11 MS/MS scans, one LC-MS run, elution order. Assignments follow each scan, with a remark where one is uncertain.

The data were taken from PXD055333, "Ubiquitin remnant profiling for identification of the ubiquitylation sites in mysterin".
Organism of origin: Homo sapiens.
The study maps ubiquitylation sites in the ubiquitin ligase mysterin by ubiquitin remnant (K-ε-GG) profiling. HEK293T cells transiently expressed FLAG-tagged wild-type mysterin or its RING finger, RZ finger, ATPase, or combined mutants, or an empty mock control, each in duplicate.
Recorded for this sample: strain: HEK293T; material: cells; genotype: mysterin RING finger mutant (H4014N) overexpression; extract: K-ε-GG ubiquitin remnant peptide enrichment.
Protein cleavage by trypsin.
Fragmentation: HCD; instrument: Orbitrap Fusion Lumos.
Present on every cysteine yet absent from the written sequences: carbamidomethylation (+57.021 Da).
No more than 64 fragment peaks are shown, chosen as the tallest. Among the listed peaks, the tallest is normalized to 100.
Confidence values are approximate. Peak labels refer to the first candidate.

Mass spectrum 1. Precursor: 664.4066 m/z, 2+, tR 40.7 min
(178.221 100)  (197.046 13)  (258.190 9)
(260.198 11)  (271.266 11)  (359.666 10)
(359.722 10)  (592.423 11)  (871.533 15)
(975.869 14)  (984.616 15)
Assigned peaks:
| m/z | ion |
|---|---|
| 871.533 | y(7) |
| 984.616 | y(8) |
Putative peptide: LETLLRRAVEK 60%

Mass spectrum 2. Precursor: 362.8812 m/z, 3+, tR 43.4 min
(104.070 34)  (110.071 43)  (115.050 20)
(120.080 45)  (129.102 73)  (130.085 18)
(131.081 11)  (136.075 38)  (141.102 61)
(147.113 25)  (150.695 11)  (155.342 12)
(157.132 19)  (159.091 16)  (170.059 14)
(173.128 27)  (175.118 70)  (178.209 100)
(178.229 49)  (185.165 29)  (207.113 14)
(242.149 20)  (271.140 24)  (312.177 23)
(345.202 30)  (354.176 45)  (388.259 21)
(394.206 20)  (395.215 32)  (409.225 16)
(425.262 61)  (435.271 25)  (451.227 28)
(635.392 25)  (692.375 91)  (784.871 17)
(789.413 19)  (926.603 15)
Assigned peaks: no ion series assigned
Putative peptide: no confident match

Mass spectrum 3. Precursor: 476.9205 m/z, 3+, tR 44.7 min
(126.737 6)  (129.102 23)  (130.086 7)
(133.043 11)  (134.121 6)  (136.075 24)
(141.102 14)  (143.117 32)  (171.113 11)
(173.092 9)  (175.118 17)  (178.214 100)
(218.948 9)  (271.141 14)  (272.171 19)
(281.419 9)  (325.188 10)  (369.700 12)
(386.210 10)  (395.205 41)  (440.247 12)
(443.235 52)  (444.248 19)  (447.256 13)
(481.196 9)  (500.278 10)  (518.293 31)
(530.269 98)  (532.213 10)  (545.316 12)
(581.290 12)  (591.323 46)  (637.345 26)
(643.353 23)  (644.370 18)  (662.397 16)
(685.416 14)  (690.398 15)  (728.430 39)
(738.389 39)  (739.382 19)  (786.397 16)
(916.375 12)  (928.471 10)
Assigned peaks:
| m/z | ion |
|---|---|
| 175.118 | y(1) |
| 272.171 | y(2) |
| 386.210 | y(3) |
| 443.235 | y(4) |
| 530.269 | y(5) |
| 643.353 | y(6) |
| 786.397 | b(6) |
| 173.092 | a(2) |
Putative peptide: AEK[GG]LTELSGNPR 95%
Monoisotopic mass: 1427.7369 Da | Error: +2.0 ppm | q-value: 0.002

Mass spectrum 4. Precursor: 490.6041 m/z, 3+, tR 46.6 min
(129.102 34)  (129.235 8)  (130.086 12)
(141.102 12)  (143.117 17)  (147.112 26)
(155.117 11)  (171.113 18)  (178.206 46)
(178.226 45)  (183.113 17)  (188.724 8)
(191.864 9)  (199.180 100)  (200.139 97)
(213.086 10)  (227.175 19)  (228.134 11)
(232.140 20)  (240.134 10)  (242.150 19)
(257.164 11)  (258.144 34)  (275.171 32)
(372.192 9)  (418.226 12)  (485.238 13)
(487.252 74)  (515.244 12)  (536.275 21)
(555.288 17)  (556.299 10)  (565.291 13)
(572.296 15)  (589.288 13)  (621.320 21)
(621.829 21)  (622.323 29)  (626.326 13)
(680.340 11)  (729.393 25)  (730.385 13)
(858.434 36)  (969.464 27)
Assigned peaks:
| m/z | ion |
|---|---|
| 147.112 | y(1) |
| 275.171 | y(2) |
| 487.252 | y(4) |
| 729.393 | y(5) |
| 858.434 | y(6) |
| 622.323 | y(10)(2+) |
| 227.175 | b(2) |
| 129.102 | y(1)-H2O |
| 130.086 | y(1)-NH3 |
| 257.164 | y(2)-H2O |
| 258.144 | y(2)-NH3 |
| 372.192 | y(3)-H2O |
| 969.464 | y(7)-NH3 |
| 485.238 | y(7)-NH3(2+) |
| 199.180 | a(2) |
| 143.117 | int. GL-CO |
| 171.113 | int. GL |
| 213.086 | int. PD |
| 242.150 | int. LQ |
Putative peptide: LLSGLQEK[GG]PDQK 98%
Monoisotopic mass: 1468.7886 Da | Error: +1.3 ppm | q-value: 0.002

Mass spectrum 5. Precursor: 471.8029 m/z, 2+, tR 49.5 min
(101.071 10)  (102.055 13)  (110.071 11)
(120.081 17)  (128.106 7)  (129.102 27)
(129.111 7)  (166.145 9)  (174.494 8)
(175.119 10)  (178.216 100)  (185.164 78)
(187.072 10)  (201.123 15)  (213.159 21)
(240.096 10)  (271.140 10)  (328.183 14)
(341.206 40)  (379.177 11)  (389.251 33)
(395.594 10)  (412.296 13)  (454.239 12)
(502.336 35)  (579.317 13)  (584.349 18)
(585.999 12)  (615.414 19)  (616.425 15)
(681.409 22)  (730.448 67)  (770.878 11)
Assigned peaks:
| m/z | ion |
|---|---|
| 389.251 | y(2) |
| 502.336 | y(3) |
| 615.414 | y(4) |
| 730.448 | y(5) |
| 213.159 | b(2) |
| 328.183 | b(3) |
| 129.102 | y(1)-H2O |
| 185.164 | a(2) |
Putative peptide: VLDILK[GG]K 60%

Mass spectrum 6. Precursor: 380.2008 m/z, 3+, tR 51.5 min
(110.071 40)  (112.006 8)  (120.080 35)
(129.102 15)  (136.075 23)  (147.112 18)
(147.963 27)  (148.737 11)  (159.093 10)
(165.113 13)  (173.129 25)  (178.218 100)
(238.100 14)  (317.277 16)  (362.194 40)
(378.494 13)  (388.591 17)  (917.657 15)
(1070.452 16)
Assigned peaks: no ion series assigned
Putative peptide: none found

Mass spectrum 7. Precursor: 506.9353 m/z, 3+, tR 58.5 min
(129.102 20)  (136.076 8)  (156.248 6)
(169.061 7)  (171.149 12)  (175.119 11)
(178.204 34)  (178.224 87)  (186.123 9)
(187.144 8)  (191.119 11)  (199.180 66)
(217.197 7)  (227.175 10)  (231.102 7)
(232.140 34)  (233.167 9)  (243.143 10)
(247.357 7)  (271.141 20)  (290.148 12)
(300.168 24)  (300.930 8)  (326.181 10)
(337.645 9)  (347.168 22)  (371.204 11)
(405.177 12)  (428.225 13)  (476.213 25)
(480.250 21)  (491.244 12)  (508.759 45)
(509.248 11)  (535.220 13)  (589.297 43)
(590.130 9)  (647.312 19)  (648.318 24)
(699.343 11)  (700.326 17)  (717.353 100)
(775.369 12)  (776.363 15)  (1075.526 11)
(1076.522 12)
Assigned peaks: no ion series assigned
Putative peptide: not identified

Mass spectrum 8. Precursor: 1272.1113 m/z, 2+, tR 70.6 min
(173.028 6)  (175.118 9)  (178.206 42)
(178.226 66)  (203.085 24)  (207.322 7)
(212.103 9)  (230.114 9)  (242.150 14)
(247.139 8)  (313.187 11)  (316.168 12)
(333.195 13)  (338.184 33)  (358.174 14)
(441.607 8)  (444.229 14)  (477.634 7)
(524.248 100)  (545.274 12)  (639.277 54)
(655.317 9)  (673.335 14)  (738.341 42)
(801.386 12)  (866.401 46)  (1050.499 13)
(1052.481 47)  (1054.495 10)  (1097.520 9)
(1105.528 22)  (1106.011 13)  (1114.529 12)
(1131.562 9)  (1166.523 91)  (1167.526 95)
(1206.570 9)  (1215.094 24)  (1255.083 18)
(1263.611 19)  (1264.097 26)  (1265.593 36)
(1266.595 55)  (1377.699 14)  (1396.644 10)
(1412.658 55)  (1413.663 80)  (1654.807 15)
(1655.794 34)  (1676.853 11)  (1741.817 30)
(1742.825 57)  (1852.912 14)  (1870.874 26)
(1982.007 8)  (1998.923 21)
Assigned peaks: no ion series assigned
Putative peptide: no peptide assigned

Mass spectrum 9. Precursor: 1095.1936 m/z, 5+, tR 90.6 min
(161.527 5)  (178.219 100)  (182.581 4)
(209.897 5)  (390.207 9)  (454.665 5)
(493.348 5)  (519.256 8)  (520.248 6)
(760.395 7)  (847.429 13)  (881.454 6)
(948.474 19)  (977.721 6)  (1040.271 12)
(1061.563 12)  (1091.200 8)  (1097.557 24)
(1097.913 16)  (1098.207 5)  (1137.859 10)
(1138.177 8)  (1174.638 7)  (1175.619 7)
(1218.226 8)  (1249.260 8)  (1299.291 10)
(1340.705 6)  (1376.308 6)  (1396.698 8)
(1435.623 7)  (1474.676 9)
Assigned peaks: no ion series assigned
Putative peptide: not identified

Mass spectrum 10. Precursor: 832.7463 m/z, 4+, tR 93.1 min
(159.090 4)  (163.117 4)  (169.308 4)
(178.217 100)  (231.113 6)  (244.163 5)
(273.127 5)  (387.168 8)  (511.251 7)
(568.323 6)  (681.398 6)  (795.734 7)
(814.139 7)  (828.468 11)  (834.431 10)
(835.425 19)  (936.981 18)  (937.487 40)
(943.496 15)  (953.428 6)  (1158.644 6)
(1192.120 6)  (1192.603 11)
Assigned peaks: no ion series assigned
Putative peptide: no peptide assigned

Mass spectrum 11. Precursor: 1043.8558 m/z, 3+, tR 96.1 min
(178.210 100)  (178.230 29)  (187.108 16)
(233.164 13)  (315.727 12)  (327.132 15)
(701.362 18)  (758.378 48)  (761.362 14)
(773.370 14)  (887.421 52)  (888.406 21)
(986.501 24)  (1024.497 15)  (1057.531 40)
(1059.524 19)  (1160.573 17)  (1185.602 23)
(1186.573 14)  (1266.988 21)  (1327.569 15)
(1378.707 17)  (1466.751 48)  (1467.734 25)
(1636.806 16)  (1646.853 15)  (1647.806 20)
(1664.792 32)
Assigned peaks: no ion series assigned
Putative peptide: no peptide assigned
Part of the spectrum fits: DVVFNYLHATAFQGTPLAQAVEGPSENVR/3 at m/z 1044.19, with y(6) 701.362, y(7) 758.378, y(8) 887.421, y(10) 1057.531, b(9) 1059.524, b(10) 1160.573, y(14) 1466.751